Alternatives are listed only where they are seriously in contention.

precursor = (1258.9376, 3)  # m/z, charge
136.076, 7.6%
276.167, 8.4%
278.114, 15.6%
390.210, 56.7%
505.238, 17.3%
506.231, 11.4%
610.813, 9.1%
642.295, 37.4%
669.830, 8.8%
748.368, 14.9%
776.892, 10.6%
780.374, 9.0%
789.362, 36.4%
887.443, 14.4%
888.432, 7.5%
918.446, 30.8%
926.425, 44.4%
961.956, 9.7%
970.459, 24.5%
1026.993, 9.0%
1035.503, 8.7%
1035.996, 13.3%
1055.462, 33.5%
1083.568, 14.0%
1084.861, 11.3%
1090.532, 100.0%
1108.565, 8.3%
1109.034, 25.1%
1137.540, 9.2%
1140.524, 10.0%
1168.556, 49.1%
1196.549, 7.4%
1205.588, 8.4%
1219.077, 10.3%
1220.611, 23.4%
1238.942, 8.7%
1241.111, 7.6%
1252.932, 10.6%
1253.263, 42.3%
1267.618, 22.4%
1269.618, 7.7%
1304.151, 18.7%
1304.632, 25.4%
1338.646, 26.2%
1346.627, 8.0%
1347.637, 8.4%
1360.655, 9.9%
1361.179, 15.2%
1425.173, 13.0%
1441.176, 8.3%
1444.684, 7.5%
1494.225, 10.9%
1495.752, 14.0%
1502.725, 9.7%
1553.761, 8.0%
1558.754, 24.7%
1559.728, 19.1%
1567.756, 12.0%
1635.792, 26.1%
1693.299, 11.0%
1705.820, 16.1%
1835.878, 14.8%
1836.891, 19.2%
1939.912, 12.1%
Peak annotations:
y2: 276.167
y3: 390.210
y4: 505.238
y5: 642.295
y6: 789.362
y7: 926.425
y8: 1055.462
y9: 1168.556
y10: 1267.618
y11: 1338.646
y11^2: 669.830
y13: 1558.754
y14: 1705.820
y16: 1939.912
y16^2: 970.459
y20^2: 1140.524
y23^2: 1346.627
y25^2: 1444.684
b2: 278.114
b4: 506.231
b7: 887.443
b9: 1083.568
b10: 1220.611
b10^2: 610.813
b12: 1495.752
b12^2: 748.368
b13^2: 776.892
b16: 1835.878
b16^2: 918.446
b17^2: 961.956
b18^2: 1035.503
b19^2: 1109.034
b20^2: 1137.540
b21^2: 1219.077
b24^2: 1360.655
b25^2: 1425.173
b28^2: 1635.792
b29^2: 1693.299
b18-NH3^2: 1026.993
parent-H2O^3: 1252.932
parent-NH3^3: 1253.263
Y immonium: 136.076
b18^2 M+1: 1035.996
b16 M+1: 1836.891
Proposed peptide: YNLDPQRPVHFQGPADSFFGYAVLEHFHDNTR, almost certain
Formula: C173H240N48O49
Calculated monoisotopic mass: 3773.7764 Da
Matched intensity: 73%
Bond coverage: 22 of 31
From protein: Integrin alpha-9 (ITGA9, Q13797)
Taxon: Homo sapiens

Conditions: The origin of the sample is Homo sapiens. Precursor fragmentation: HCD.